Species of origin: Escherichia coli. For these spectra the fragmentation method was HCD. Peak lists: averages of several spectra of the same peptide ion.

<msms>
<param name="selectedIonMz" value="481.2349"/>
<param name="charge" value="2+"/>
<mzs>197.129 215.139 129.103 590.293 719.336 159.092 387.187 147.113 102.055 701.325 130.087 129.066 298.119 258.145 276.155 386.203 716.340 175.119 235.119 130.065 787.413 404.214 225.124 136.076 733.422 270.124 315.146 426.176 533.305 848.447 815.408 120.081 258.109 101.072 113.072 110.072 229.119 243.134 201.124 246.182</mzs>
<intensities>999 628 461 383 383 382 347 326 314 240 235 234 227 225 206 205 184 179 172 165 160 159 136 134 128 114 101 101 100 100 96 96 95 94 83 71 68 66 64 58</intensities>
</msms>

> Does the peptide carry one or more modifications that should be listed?
No, none to report.

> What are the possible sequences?
* EIEWQEK - near certain, 99%

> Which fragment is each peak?
147.113 is y1 | 276.155 is y2 | 404.214 is y3 | 590.293 is y4 | 719.336 is y5 | 243.134 is b2 | 129.103 is y1-H2O | 130.087 is y1-NH3 | 258.145 is y2-H2O | 386.203 is y3-H2O | 387.187 is y3-NH3 | 701.325 is y5-H2O | 225.124 is b2-H2O | 102.055 is a1 | 215.139 is a2 | 258.109 is int(QE) | 315.146 is int(WQ) | 101.072 is Q immonium | 159.092 is W immonium